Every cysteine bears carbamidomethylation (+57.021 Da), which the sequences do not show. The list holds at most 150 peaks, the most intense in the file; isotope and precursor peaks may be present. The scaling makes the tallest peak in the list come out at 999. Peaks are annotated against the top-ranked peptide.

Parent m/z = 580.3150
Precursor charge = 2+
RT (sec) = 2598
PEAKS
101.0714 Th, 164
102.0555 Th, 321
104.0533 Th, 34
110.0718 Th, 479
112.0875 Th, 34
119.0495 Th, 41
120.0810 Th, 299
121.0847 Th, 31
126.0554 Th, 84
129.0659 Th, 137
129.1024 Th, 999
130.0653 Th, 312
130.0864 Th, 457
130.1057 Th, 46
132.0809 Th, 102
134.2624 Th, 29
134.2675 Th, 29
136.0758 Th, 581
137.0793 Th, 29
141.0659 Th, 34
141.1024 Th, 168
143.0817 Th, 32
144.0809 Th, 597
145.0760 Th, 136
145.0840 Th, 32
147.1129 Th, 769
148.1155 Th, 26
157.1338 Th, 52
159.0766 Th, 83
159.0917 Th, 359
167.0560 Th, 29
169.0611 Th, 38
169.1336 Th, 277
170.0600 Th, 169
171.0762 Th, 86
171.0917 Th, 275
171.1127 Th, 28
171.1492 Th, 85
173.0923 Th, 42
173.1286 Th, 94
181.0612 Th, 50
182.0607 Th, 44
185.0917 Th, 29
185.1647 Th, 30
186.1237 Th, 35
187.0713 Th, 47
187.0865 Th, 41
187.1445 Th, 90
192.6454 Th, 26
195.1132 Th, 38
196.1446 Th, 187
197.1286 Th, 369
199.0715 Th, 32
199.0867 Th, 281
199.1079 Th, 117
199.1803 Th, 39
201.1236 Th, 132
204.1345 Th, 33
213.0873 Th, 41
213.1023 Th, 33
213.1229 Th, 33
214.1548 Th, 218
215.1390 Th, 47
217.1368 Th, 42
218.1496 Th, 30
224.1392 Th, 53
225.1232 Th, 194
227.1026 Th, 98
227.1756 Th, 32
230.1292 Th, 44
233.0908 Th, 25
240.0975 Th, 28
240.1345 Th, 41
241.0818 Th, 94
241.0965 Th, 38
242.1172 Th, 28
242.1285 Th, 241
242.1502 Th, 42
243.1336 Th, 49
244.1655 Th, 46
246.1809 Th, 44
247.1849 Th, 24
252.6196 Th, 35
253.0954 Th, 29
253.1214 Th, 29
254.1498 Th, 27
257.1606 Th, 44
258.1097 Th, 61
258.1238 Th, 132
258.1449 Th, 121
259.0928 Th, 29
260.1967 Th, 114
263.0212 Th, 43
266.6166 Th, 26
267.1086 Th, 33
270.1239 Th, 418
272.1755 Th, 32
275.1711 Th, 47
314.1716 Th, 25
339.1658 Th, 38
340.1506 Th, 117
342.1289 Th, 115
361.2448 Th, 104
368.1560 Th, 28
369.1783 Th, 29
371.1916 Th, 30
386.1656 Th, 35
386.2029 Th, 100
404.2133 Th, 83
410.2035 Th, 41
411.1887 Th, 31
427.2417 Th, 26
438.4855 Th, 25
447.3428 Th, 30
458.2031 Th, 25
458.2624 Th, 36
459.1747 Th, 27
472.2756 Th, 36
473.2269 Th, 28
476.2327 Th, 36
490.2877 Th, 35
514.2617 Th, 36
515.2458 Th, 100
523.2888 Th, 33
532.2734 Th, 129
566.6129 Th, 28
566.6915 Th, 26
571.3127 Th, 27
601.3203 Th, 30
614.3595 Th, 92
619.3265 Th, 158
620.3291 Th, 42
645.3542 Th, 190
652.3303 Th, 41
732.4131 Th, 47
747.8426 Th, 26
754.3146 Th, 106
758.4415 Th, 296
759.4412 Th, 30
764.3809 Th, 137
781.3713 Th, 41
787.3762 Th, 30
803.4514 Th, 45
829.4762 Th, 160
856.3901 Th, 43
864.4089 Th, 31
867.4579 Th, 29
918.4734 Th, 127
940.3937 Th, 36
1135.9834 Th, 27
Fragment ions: 147.1129 (y_1), 260.1967 (y_2), 361.2448 (y_3), 490.2877 (y_4), 619.3265 (y_5), 732.4131 (y_6), 803.4514 (y_7), 918.4734 (y_8), 242.1502 (b_2), 129.1024 (y_1-18), 130.0864 (y_1-17), 472.2756 (y_4-18), 601.3203 (y_5-18), 224.1392 (b_2-18), 225.1232 (b_2-17), 339.1658 (b_3-18), 340.1506 (b_3-17), 410.2035 (b_4-18), 411.1887 (b_4-17), 523.2888 (b_5-18), 652.3303 (b_6-18), 781.3713 (b_7-18), 101.0714 (a_1), 214.1548 (a_2), 571.3127 (precursor-18^2), 314.1716 (int AIE), 473.2269 (int IEET), 102.0555 (E immonium), 130.1057 (y_1-18 M+1), 148.1155 (y_1 M+1), 620.3291 (y_5 M+1)
Best match: QLDAIEETIK (almost certain, 99%)
Calculated monoisotopic mass: 1158.6132 Da; Error: +1.9 ppm; Intensity explained: 29%; Bonds covered: 8 of 9; Protein: Utrophin (Utrn, E9Q6R7); Position in protein: 806-815

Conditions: The sample under study is from Mus musculus. For digestion, trypsin was used. For these spectra the fragmentation method was HCD.